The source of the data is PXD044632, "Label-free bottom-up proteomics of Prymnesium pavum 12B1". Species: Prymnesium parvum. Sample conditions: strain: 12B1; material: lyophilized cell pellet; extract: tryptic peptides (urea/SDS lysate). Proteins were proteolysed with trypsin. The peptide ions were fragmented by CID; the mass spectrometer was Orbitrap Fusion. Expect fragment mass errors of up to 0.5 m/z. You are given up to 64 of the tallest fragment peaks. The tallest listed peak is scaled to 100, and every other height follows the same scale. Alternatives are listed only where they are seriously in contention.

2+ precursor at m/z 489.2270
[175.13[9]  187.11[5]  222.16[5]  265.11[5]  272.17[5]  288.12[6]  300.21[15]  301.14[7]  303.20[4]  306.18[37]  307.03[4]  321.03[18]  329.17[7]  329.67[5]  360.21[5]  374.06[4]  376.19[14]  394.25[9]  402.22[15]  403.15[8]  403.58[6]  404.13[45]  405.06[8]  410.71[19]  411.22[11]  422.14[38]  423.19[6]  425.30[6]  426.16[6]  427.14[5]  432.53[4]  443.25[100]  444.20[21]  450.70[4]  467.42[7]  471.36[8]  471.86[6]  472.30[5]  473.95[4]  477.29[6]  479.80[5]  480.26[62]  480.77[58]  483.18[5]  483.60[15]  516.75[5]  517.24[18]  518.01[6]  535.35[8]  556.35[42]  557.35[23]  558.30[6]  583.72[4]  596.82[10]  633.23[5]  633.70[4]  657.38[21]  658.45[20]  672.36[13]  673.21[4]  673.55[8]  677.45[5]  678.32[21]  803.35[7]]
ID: (+27.99)-EYTIHMR (fairly confident, 90%)
Modifications: formylation on the N-terminus; Elemental formula: C42H64N12O13S; Share of listed intensity explained: 58%; From protein: 60S ribosomal protein L31 (AB1Y20_016832, A0AB34I946); Location: 20-26
Ions assigned:
- 175.13: y1
- 306.18: y2
- 443.25: y3
- 556.35: y4
- 657.38: y5
- 329.17: y5++
- 410.71: y6++
- 321.03: b2
- 422.14: b3
- 535.35: b4
- 672.36: b5
- 803.35: b6
- 288.12: y2-H2O
- 425.30: y3-H2O
- 303.20: b2-H2O
- 404.13: b3-H2O
- 517.24: b4-H2O
- 394.25: a3
- 480.26: parent-H2O++
- 405.06: b3-H2O isotope
- 423.19: b3 isotope
- 444.20: y3 isotope
- 673.21: b5 isotope